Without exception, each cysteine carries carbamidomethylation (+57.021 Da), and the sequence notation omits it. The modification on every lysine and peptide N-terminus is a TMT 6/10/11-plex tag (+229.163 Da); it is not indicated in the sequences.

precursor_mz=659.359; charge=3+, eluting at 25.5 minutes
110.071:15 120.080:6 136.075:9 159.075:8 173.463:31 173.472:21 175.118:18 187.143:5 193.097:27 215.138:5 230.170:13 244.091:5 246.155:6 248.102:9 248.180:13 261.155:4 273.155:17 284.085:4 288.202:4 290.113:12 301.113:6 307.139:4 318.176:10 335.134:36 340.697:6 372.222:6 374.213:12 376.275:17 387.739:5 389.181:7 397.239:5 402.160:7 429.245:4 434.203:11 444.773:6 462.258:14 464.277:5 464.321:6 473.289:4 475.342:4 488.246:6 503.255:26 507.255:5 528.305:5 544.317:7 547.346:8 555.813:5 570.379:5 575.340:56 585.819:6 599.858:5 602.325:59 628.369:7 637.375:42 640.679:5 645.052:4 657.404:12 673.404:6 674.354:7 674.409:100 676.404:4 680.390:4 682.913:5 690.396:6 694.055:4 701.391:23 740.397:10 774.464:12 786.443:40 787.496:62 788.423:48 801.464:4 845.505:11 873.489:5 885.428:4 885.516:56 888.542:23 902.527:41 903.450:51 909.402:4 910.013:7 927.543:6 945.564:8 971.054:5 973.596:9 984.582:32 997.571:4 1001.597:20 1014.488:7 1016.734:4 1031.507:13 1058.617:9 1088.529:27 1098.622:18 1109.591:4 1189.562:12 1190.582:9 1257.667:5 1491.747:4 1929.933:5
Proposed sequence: MTIVLTGQDSVVEQAR
Confidence in the match: 0.99
Mods: only the fixed ones; Calculated monoisotopic mass: 1975.0611 Da
Marked peaks: internal-TG 159.075 | y_1 175.118 | internal-TI-CO 187.143 | internal-TI 215.138 | tag ion 230.170 | internal-QD 244.091 | y_2 246.155 | internal-GQD 301.113 | y_3 374.213 | internal-TGQD 402.160 | b_2 462.258 | y_4 503.255 | y_9-H2O(2+) 507.255 | a_3 547.346 | b_3 575.340 | y_5 602.325 | b_4 674.409 | y_6 701.391 | b_5 787.496 | y_7 788.423 | b_6 888.542 | y_8 903.450 | b_7-H2O 927.543 | b_7 945.564 | y_9-NH3 1014.488 | y_9 1031.507 | y_10 1088.529 | b_10-H2O 1257.667

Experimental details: The biological source of the sample is Thermochaetoides thermophila. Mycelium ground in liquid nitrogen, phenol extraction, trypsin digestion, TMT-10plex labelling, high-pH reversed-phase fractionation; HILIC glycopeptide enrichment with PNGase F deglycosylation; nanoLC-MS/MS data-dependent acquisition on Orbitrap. The peptides come from proteins digested with trypsin. Tandem mass spectra were obtained on Q Exactive Plus by means of HCD fragmentation.